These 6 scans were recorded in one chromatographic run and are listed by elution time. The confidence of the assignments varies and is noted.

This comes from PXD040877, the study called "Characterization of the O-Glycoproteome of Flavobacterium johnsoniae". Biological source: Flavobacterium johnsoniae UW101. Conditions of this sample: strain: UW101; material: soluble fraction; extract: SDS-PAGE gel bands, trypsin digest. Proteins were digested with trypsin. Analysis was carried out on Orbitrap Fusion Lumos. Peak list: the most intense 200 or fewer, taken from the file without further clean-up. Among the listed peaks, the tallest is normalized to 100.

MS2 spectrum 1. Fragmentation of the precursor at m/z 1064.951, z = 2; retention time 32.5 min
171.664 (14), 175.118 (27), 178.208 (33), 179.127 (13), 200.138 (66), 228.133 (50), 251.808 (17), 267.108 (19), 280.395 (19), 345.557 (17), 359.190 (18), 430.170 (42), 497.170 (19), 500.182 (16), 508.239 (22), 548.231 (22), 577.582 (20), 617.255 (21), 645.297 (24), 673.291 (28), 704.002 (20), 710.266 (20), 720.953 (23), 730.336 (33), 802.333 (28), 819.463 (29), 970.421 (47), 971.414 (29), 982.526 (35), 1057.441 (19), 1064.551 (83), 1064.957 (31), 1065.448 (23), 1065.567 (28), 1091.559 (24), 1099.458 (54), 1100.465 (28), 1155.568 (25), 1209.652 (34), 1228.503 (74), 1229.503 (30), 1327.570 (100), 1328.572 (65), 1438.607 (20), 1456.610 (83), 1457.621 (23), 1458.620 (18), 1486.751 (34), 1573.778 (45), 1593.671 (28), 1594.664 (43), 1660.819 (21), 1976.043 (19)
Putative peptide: KDEYHEVEEFIC[+71.0371]NSC[+57.0215]R, probability 70%
Peak assignments: y10+ (1327.57), y11+ (1456.61), y9+ (1228.50), y10+ M+1 (1328.57), y8+ (1099.46), y7+ (970.42), b12+ M+1 (1594.66), internal EYH (430.17), precursor++ (1064.96), y9+ M+1 (1229.50), y8+ M+1 (1100.47), b12+ (1593.67), b5+ (673.29), b6+ (802.33), y1+ (175.12), a5+ (645.30), y11+ M+1 (1457.62), y5+ (710.27), y11-H2O+ (1438.61), y11+ M+2 (1458.62)

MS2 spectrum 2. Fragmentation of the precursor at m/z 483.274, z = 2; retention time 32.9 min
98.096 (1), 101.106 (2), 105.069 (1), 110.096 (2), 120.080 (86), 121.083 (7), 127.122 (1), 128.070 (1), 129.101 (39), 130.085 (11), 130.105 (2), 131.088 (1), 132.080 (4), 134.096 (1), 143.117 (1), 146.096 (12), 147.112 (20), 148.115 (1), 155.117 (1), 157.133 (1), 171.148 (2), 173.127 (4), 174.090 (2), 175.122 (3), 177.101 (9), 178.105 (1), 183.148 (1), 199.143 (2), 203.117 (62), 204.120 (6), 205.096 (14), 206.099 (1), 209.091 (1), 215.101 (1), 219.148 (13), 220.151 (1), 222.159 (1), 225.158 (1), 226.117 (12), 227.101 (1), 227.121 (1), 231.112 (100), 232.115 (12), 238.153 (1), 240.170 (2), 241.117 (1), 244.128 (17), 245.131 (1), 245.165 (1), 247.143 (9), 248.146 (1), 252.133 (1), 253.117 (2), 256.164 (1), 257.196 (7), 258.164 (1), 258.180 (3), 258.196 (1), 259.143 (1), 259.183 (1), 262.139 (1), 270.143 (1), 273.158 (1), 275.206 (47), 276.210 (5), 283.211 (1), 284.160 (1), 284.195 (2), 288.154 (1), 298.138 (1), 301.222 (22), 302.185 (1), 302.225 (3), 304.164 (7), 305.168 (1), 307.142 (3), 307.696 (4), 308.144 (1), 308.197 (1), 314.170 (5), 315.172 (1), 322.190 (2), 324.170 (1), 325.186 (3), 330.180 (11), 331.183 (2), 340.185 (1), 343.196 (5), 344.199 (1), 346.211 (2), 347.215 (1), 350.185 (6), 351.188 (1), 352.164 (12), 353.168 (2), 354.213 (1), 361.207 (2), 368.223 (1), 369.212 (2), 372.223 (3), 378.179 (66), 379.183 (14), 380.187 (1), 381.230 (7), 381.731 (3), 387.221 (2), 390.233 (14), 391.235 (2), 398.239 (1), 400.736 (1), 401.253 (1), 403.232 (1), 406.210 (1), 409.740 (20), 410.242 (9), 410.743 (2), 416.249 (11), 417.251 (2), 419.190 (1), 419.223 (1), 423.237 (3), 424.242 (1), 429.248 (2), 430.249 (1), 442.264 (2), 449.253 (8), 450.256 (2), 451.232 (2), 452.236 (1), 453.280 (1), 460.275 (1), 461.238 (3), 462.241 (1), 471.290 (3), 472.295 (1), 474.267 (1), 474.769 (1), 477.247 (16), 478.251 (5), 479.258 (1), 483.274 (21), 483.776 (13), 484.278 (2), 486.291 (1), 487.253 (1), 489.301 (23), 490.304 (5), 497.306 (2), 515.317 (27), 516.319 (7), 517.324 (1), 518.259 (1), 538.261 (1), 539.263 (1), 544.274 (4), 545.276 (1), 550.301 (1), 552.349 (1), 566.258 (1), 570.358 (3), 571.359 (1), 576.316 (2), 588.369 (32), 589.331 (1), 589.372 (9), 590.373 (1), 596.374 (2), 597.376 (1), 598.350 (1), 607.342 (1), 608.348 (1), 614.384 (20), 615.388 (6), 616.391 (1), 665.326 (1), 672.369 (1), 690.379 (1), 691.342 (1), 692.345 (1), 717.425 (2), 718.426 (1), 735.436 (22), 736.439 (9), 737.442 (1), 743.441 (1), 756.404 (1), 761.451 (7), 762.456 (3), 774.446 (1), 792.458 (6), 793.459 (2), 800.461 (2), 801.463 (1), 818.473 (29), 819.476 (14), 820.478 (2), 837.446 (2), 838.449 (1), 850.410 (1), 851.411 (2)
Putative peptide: no confident match

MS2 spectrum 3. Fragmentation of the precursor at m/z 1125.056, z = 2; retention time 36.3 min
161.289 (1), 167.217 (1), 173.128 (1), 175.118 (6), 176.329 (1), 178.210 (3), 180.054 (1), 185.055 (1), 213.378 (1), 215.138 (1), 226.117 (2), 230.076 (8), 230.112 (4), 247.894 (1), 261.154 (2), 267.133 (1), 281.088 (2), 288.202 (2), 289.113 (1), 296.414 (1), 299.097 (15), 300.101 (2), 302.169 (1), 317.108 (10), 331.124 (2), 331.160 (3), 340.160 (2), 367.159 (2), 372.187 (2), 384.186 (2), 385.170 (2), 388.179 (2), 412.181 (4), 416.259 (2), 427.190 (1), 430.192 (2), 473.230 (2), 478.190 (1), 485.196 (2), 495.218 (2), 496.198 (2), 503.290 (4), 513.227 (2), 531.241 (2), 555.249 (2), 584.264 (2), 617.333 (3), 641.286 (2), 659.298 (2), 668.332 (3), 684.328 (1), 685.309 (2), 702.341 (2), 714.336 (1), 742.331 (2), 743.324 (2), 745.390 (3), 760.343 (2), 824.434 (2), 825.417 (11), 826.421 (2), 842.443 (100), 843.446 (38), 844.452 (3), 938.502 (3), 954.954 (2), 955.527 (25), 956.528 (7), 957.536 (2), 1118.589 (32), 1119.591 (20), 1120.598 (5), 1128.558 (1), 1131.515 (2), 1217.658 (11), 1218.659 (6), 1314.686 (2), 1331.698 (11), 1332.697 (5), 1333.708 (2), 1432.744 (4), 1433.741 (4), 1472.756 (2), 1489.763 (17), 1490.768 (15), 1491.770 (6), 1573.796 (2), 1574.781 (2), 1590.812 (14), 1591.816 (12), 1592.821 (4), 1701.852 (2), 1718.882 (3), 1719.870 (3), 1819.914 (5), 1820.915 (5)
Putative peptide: N[+0.9840]NSITQTGTNVYLPQNSQLR, probability 70%; NN[+0.9840]SITQTGTNVYLPQNSQLR, probability 25%
Localization is not certain.
Peak assignments for the first candidate: y7+ (842.44), y7+ M+1 (843.45), y9+ (1118.59), y8+ (955.53), y9+ M+1 (1119.59), y13+ (1489.76), y13+ M+1 (1490.77), b3-H2O+ (299.10), y14+ (1590.81), y14+ M+1 (1591.82), y7-NH3+ (825.42), y10+ (1217.66), y11+ (1331.70), b3+ (317.11), b2+ (230.08), y8+ M+1 (956.53), y13+ M+2 (1491.77), y1+ (175.12), y10+ M+1 (1218.66), y16+ (1819.91), y11+ M+1 (1332.70), y9+ M+2 (1120.60), y16+ M+1 (1820.92), y4+ (503.29), y12+ (1432.74), y12+ M+1 (1433.74), y14+ M+2 (1592.82), internal TQ (230.11), b4-H2O+ (412.18), y5+ (617.33), internal PQNSQL (668.33), internal TQT (331.16), y8-NH3+ (938.50), y7+ M+2 (844.45), y6+ (745.39), y15+ (1718.88), y7-H2O+ (824.43), y15-NH3+ (1701.85), y7-NH3+ M+1 (826.42), y14-NH3+ (1573.80), internal PQNSQ (555.25), b3-H2O+ M+1 (300.10), b5-H2O+ (513.23), b6-H2O+ (641.29), internal PQN (340.16), y8+ M+2 (957.54), y11+ M+2 (1333.71), y2+ (288.20), b7-H2O+ (742.33), b5+ (531.24), b7+ (760.34), b4+ (430.19), internal TQTG (388.18), internal PQ (226.12), b11+ (1131.52), y3+ (416.26), internal GTNV (372.19), b6+ (659.30), internal PQNS (427.19), internal SIT (302.17), a3+ (289.11), internal IT (215.14)

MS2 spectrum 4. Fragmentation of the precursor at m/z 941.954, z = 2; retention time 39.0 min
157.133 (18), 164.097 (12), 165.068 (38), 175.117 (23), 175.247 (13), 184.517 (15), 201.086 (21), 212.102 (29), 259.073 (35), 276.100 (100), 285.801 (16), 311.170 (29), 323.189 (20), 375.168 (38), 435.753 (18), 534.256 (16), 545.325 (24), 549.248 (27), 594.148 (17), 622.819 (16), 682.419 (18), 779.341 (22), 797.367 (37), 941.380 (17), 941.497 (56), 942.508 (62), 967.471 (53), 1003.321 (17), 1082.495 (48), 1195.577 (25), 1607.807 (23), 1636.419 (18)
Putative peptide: M[+15.9949]QVAELLN[+0.9840]GITFSDEAK, probability 90%
Mods: oxidation on M1 and deamidation on N8
Theoretical neutral mass: 1881.9030 Da
Intensity explained: 51%
Peak assignments: b2+ (276.10), y9+ (967.47), y10+ (1082.50), b3+ (375.17), y7+ (797.37), b2-NH3+ (259.07), b2-CH4SO+ (212.10), b3-CH4SO+ (311.17), y5+ (549.25), y11+ (1195.58), y15+ (1607.81), internal AE (201.09)

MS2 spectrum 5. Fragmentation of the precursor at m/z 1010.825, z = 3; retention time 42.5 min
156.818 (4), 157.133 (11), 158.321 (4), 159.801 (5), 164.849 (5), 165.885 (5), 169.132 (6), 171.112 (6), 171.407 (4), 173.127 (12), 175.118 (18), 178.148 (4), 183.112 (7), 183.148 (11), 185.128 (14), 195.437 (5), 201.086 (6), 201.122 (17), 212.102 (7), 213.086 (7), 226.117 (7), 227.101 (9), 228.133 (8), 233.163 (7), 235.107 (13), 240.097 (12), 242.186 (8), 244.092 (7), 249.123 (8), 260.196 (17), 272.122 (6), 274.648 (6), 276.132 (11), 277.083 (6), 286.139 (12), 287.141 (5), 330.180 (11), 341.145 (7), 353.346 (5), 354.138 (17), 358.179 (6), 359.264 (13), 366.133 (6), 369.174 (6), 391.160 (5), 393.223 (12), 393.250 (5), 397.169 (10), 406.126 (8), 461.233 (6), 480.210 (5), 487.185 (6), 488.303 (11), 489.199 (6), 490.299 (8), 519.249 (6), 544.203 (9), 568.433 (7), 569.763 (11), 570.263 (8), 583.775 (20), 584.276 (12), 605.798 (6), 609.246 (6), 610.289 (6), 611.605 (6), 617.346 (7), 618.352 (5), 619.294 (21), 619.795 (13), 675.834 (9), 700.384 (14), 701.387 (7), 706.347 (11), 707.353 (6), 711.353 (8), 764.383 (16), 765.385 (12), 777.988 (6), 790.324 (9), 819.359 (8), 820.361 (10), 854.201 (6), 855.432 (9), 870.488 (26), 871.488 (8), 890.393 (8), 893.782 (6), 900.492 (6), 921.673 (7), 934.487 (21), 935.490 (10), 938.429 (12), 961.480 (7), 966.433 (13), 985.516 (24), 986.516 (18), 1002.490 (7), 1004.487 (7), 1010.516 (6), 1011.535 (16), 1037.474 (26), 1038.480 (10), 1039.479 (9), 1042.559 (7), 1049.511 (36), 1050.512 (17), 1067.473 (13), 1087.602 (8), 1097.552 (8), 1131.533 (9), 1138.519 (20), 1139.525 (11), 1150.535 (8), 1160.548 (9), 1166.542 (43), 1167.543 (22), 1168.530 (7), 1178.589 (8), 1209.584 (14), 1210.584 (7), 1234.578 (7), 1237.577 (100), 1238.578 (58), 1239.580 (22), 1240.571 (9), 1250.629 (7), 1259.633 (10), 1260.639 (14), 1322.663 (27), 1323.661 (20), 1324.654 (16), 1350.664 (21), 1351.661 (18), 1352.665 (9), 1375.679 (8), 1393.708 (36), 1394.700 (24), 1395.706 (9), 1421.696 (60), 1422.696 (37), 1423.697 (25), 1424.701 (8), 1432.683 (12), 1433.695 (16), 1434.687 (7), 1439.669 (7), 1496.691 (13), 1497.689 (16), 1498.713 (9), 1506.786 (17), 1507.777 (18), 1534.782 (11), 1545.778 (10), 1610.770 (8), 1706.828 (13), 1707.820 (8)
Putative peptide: VTFSDRPYAEALAIGDFQN[+0.9840]GIM[+15.9949]EEVLK, probability 99%
Mods: deamidation on N19 and oxidation on M22
Theoretical neutral mass: 3029.4692 Da
Intensity explained: 67%
Peak assignments: b11+ (1237.58), b13+ (1421.70), b11+ M+1 (1238.58), b10+ (1166.54), b13+ M+1 (1422.70), y9+ (1049.51), a13+ (1393.71), a12+ (1322.66), y8-CH4SO+ (870.49), b13+ M+2 (1423.70), a13+ M+1 (1394.70), y9-CH4SO+ (985.52), b11+ M+2 (1239.58), b10+ M+1 (1167.54), b12+ (1350.66), b11++ (619.29), y8+ (934.49), a12+ M+1 (1323.66), b10++ (583.78), b12+ M+1 (1351.66), y9-CH4SO+ M+1 (986.52), a14+ M+1 (1507.78), b2+ (201.12), a14+ (1506.79), y2+ (260.20), y9+ M+1 (1050.51), y13+ M+1 (1497.69), y6+ (764.38), a12+ M+2 (1324.65), y13-CH4SO+ M+1 (1433.70), y6-CH4SO+ (700.38), a11+ (1209.58), internal AL (185.13), y11-CH4SO+ (1260.64), y3+ (359.26), b16+ (1706.83), y13+ (1496.69), internal FS (235.11), b11++ M+1 (619.80), y6+ M+1 (765.39), b10++ M+1 (584.28), y13-CH4SO+ (1432.68), internal IGD (286.14), a2+ (173.13), internal AL-CO (157.13), internal FQ (276.13), b14+ (1534.78), b6+ (706.35), b3-H2O+ (330.18), y4+ (488.30), y14-CH4SO+ (1545.78), y8+ M+1 (935.49), b12++ (675.83), y10-NH3+ (1160.55), a13+ M+2 (1395.71), b12+ M+2 (1352.67), internal TF (249.12), b13++ (711.35), internal M[+15.9949]EE (406.13), b13+ M+3 (1424.70), b16+ M+1 (1707.82), y2-H2O+ (242.19), y8-CH4SO+ M+1 (871.49), y5+ (617.35), a11+ M+1 (1210.58), b2-H2O+ (183.11), y6-CH4SO+ M+1 (701.39), y12+ (1439.67), y13-CH4SO+ M+2 (1434.69), internal QN[+0.9840] (244.09), b11-H2O++ (610.29), internal IG (171.11), b9++ (519.25), b6+ M+1 (707.35), internal AEA (272.12), internal AE (201.09), internal M[+15.9949]E (277.08), internal DFQ (391.16), y5+ M+1 (618.35), internal IGD M+1 (287.14)

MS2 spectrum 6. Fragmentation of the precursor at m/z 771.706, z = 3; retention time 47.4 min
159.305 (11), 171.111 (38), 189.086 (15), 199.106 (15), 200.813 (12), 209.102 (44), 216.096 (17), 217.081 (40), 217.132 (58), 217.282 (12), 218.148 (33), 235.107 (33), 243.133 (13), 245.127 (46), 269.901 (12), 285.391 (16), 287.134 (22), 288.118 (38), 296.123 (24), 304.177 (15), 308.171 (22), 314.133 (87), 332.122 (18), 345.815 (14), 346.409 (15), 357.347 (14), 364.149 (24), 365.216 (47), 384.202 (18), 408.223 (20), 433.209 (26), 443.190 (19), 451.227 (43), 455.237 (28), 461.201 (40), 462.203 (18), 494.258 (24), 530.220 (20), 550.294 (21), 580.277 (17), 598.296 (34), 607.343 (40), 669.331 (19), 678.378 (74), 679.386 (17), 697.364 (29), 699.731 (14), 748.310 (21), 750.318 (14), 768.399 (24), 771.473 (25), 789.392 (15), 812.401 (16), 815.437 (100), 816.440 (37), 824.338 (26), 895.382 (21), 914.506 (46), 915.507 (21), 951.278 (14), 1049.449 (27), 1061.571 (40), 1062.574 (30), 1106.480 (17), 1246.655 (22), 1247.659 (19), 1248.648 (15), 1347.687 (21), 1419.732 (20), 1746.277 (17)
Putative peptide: FPTDFSEAATNAFVHALEFAK, probability 99%
Mods: none
Theoretical neutral mass: 2312.1113 Da
Intensity explained: 75%
Peptide ends: one end was not made by the enzyme
Peak assignments: y7+ (815.44), internal PTD (314.13), y6+ (678.38), a2+ (217.13), y3+ (365.22), y8+ (914.51), b2+ (245.13), internal HA (209.10), internal HALE (451.23), internal TD (217.08), b4+ (461.20), y9+ (1061.57), y5+ (607.34), internal SEA (288.12), internal PT-CO (171.11), y7+ M+1 (816.44), internal FS (235.11), y2+ (218.15), y9+ M+1 (1062.57), internal AFVH (455.24), b10-H2O+ (1049.45), a4+ (433.21), b7+ (824.34), internal TDF (364.15), internal PTD-H2O (296.12), y4+ (494.26), internal ATN (287.13), y11+ (1246.66), internal VHA (308.17), b8+ (895.38), y12+ (1347.69), y8+ M+1 (915.51), y7++ (408.22), y11+ M+1 (1247.66), b4-H2O+ (443.19), b4+ M+1 (462.20), internal FVH (384.20), y6+ M+1 (679.39), internal TN (216.10), internal TD-CO (189.09), y5++ (304.18), internal PT (199.11), internal LE (243.13)